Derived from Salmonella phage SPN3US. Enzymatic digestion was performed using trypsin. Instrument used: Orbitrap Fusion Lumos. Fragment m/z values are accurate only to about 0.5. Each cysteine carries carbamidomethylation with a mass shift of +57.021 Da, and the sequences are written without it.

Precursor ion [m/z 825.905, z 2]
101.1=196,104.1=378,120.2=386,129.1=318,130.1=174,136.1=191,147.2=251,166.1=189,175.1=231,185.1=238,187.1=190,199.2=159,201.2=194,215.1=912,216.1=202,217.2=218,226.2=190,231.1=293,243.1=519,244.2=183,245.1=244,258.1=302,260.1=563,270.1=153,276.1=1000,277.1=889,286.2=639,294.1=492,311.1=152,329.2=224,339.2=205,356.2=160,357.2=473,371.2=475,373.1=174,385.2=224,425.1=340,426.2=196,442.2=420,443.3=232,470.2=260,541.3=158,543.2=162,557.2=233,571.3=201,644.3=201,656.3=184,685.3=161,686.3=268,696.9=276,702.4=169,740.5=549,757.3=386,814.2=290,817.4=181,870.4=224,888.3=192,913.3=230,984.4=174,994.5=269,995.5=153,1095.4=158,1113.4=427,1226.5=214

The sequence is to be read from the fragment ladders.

The precursor sits at m/z 825.905 with charge 2+, so the neutral mass is 1649.795 Da.

y ladder, read from the C-terminal end, beginning with water plus a proton (19.018):
y1 166.1: +147.1 = F
y2 294.1: +128.0 = K/Q
y3 425.1: +131.0 = M
y? 995.5: +570.4 = an open gap
From: last y ion; to: whole peptide (MH+); difference: 655.3 = an open gap

b series, read from the N-terminus, beginning at a proton (1.007):
b2 215.1: +214.1 = a gap consistent with D + V, or L/I + T
b3 286.2: +71.1 = A
b4 357.2: +71.0 = A
b5 470.2: +113.0 = L/I
b6 541.3: +71.1 = A
b7 656.3: +115.0 = D
b9 913.3: +257.0 = a gap consistent with A + W, or C(+57.02) + P, or E + K/Q, or R + T
b10 984.4: +71.1 = A
b11 1113.4: +129.0 = E

b 1113.4 plus y 425.1 differs from the neutral mass plus two protons by 113.3 = L/I

That gives {214.1}AALAD{257.0}AELM(K/Q)F; these steps do not settle the rest. L is written for L/I.

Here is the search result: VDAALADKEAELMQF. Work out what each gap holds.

The gap of 214.1 is VD, calculated 214.095.
The gap of 257.0 is KE, calculated 257.138.
Whole peptide: calculated 1649.797 Da, measured 1649.795.

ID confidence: very high, 99%
What each peak is:
mz,ion
276.1,y2-H2O
215.1,b2
286.2,b3
294.1,y2
357.2,b4
1113.4,b11
120.2,imm(F)
104.1,imm(M)
425.1,y3
258.1,a3
470.2,b5
557.2,b11++
913.3,b9
329.2,a4
339.2,b4-H2O
187.1,a2
166.1,y1
656.3,b7
984.4,b10
541.3,b6
995.5,y8